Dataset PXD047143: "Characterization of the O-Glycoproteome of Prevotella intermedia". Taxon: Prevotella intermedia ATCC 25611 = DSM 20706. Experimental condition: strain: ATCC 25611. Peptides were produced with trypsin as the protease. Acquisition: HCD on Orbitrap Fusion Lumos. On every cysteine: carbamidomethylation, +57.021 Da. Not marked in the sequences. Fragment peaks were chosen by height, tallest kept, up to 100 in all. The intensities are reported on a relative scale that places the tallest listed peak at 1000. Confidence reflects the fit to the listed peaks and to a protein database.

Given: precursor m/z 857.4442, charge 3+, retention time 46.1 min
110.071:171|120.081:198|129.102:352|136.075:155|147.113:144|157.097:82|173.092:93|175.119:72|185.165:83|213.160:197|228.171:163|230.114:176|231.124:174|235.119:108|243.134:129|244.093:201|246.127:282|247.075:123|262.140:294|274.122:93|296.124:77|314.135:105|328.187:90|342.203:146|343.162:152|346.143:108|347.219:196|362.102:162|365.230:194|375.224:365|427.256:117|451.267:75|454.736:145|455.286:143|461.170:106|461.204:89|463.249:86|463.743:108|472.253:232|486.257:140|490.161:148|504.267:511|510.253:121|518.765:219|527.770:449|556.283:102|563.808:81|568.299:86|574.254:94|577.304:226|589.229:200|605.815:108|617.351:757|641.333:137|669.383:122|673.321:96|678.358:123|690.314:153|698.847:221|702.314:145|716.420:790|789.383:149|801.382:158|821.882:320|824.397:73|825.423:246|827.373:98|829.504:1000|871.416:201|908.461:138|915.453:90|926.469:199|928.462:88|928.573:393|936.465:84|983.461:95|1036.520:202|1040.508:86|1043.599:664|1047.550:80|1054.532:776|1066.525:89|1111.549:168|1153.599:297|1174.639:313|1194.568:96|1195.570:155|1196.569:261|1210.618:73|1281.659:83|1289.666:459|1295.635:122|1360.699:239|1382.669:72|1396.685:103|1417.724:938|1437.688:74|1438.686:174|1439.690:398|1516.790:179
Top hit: VKHPSEFTQVGADMDVIVLEIDK (0.99)
Modified residues: none | Cleavages seen: 19 of 22 | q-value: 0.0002 | Observed mass: 2569.311 Da | Order taken from the database: V1-K2, P4-E6
Fragment matches: 147.113: y1, 262.140: y2, 375.224: y3, 504.267: y4, 617.351: y5, 716.420: y6, 829.504: y7, 928.573: y8, 1043.599: y9, 1174.639: y10, 1289.666: y11, 1360.699: y12, 1417.724: y13, 1516.790: y14, 228.171: b2, 365.230: b3, 678.358: b6, 825.423: b7, 926.469: b8, 463.743: b8^2, 1054.532: b9, 527.770: b9^2, 1153.599: b10, 577.304: b10^2, 1210.618: b11, 605.815: b11^2, 1281.659: b12, 641.333: b12^2, 1396.685: b13, 698.847: b13^2, 821.882: b15^2, 871.416: b16^2, 129.102: y1-H2O, 486.257: y4-H2O, 347.219: b3-H2O, 908.461: b8-H2O, 454.736: b8-H2O^2, 1036.520: b9-H2O, 518.765: b9-H2O^2, 568.299: b10-H2O^2, 157.097: internal VG, 185.165: internal VI-CO, 213.160: internal VI, 230.114: internal TQ, 235.119: internal HP, 243.134: internal LE, 244.093: internal GAD, 247.075: internal DM, 296.124: internal PSE-H2O, 314.135: internal PSE, 328.187: internal DVI, 342.203: internal VLE, 343.162: internal VGAD, 346.143: internal MDV, 362.102: internal DMD, 427.256: internal DVIV, 455.286: internal IVLE, 461.170: internal DMDV, 461.204: internal PSEF, 690.314: internal PSEFTQ, 110.071: immonium H, 120.081: immonium F